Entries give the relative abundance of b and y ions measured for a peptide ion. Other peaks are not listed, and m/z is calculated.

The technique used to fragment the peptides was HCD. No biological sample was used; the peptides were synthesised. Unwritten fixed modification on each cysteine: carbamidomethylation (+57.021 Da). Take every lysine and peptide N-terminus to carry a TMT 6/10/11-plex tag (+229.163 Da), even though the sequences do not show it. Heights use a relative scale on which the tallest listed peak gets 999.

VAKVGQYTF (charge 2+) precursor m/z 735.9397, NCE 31
166.09 Th / 30 <y1>
267.13 Th / 80 <y2>
329.24 Th / 300 <b1>
400.28 Th / 130 <b2>
428.80 Th / 240 <b4++>
430.20 Th / 20 <y3>
457.32 Th / 180 <b5++>
521.34 Th / 999 <b6++>
602.88 Th / 859 <b7++>
653.40 Th / 799 <b8++>
757.53 Th / 150 <b3>
856.60 Th / 90 <b4>
913.62 Th / 60 <b5>
1041.68 Th / 120 <b6>
1071.60 Th / 110 <y7>
1142.64 Th / 330 <y8>
1204.75 Th / 20 <b7>

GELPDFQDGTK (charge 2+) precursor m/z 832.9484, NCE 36
287.19 Th / 100 <b1>
376.28 Th / 250 <y1>
416.23 Th / 999 <b2>
477.32 Th / 70 <y2>
529.32 Th / 699 <b3>
534.34 Th / 999 <y3>
568.79 Th / 40 <y8++>
625.33 Th / 10 <y9++>
626.37 Th / 40 <b4>
649.37 Th / 190 <y4>
741.40 Th / 539 <b5>
777.43 Th / 100 <y5>
888.47 Th / 90 <b6>
924.50 Th / 350 <y6>
1016.53 Th / 80 <b7>
1039.53 Th / 60 <y7>
1131.55 Th / 330 <b8>
1136.58 Th / 480 <y8>
1188.57 Th / 30 <b9>
1249.66 Th / 80 <y9>
1289.62 Th / 30 <b10>
1378.71 Th / 20 <y10>

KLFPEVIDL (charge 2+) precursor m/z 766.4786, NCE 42
132.10 Th / 20 <y1>
247.13 Th / 60 <y2>
472.82 Th / 40 <b4++>
537.34 Th / 999 <b5++>
586.88 Th / 160 <b6++>
587.43 Th / 140 <b1>
643.42 Th / 10 <b7++>
700.51 Th / 100 <b2>
700.93 Th / 40 <b8++>
847.58 Th / 120 <b3>
1073.68 Th / 100 <b5>
1172.74 Th / 20 <b6>

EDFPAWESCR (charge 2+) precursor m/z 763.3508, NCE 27
175.12 Th / 180 <y1>
335.15 Th / 30 <y2>
359.21 Th / 170 <b1>
422.18 Th / 300 <y3>
474.24 Th / 999 <b2>
551.22 Th / 40 <y4>
621.31 Th / 280 <b3>
718.36 Th / 130 <b4>
737.30 Th / 50 <y5>
789.40 Th / 210 <b5>
808.34 Th / 40 <y6>
905.39 Th / 220 <y7>
975.48 Th / 90 <b6>
1052.46 Th / 420 <y8>
1104.52 Th / 130 <b7>
1167.49 Th / 80 <y9>
1191.55 Th / 40 <b8>

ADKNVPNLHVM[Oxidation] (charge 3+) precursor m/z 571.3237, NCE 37
166.05 Th / 100 <y1>
265.12 Th / 60 <y2>
301.21 Th / 10 <b1>
387.25 Th / 10 <b3++>
402.18 Th / 30 <y3>
416.23 Th / 40 <b2>
444.27 Th / 120 <b4++>
493.81 Th / 330 <b5++>
542.33 Th / 30 <b6++>
599.35 Th / 999 <b7++>
655.90 Th / 529 <b8++>
724.42 Th / 20 <b9++>
726.36 Th / 10 <y6>
887.54 Th / 30 <b4>
986.60 Th / 50 <b5>
1197.70 Th / 20 <b7>
1310.78 Th / 20 <b8>

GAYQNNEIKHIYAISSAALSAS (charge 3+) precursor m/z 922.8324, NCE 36
177.09 Th / 86 <y2>
264.12 Th / 57 <y3>
287.19 Th / 29 <b1>
358.23 Th / 57 <b2>
521.29 Th / 114 <b3>
649.35 Th / 143 <b4>
738.91 Th / 885 <b9++>
763.39 Th / 57 <b5>
807.44 Th / 999 <b10++>
863.99 Th / 514 <b11++>
945.52 Th / 400 <b12++>
981.04 Th / 514 <b13++>
1006.48 Th / 143 <b7>
1037.58 Th / 228 <b14++>
1081.09 Th / 86 <b15++>
1119.56 Th / 57 <b8>
1124.61 Th / 57 <b16++>
1160.13 Th / 114 <b17++>
1195.65 Th / 86 <b18++>

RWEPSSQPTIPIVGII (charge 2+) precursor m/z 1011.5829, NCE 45
132.10 Th / 87 <y1>
245.19 Th / 196 <y2>
386.27 Th / 804 <b1>
572.35 Th / 196 <b2>
599.31 Th / 478 <b8++>
649.84 Th / 999 <b9++>
701.39 Th / 999 <b3>
706.38 Th / 130 <b10++>
885.48 Th / 109 <b5>
972.51 Th / 543 <b6>
1100.57 Th / 869 <b7>
1298.67 Th / 174 <b9>

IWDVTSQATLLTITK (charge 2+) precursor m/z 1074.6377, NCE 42
343.25 Th / 629 <b1>
376.28 Th / 340 <y1>
477.32 Th / 390 <y2>
529.33 Th / 170 <b2>
590.41 Th / 140 <y3>
644.36 Th / 999 <b3>
691.46 Th / 190 <y4>
743.43 Th / 250 <b4>
804.54 Th / 120 <y5>
844.48 Th / 160 <b5>
903.51 Th / 10 <y14++>
917.62 Th / 50 <y6>
931.51 Th / 90 <b6>
1018.67 Th / 30 <y7>
1059.57 Th / 90 <b7>
1089.71 Th / 30 <y8>
1130.60 Th / 70 <b8>
1231.65 Th / 50 <b9>
1344.74 Th / 20 <b10>

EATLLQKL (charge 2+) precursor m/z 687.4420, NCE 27
359.21 Th / 400 <b1>
430.25 Th / 200 <b2>
617.42 Th / 200 <y3>
621.89 Th / 999 <b7++>
644.38 Th / 200 <b4>
730.50 Th / 200 <y4>
757.47 Th / 200 <b5>

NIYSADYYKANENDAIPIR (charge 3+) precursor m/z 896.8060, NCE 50
175.12 Th / 519 <y1>
193.13 Th / 10 <y3++>
288.20 Th / 30 <y2>
344.21 Th / 999 <b1>
385.26 Th / 280 <y3>
457.30 Th / 350 <b2>
498.34 Th / 40 <y4>
569.38 Th / 330 <y5>
620.36 Th / 180 <b3>
684.40 Th / 50 <y6>
707.39 Th / 120 <b4>
778.43 Th / 40 <b5>
788.92 Th / 10 <b9++>
798.45 Th / 40 <y7>
893.46 Th / 270 <b6>
927.49 Th / 20 <y8>
1041.53 Th / 10 <y9>
1056.52 Th / 40 <b7>
1112.57 Th / 30 <y10>
1219.58 Th / 20 <b8>

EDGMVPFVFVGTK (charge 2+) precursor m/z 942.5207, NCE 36
359.21 Th / 140 <b1>
376.28 Th / 250 <y1>
474.24 Th / 450 <b2>
477.32 Th / 150 <y2>
531.26 Th / 250 <b3>
534.34 Th / 549 <y3>
562.34 Th / 30 <y8++>
633.41 Th / 230 <y4>
662.30 Th / 999 <b4>
761.37 Th / 779 <b5>
780.48 Th / 310 <y5>
858.42 Th / 40 <b6>
879.55 Th / 110 <y6>
1005.49 Th / 160 <b7>
1026.62 Th / 40 <y7>
1104.56 Th / 120 <b8>
1123.67 Th / 500 <y8>
1222.74 Th / 50 <y9>
1251.63 Th / 70 <b9>
1350.70 Th / 40 <b10>
1410.80 Th / 40 <y11>
1525.83 Th / 20 <y12>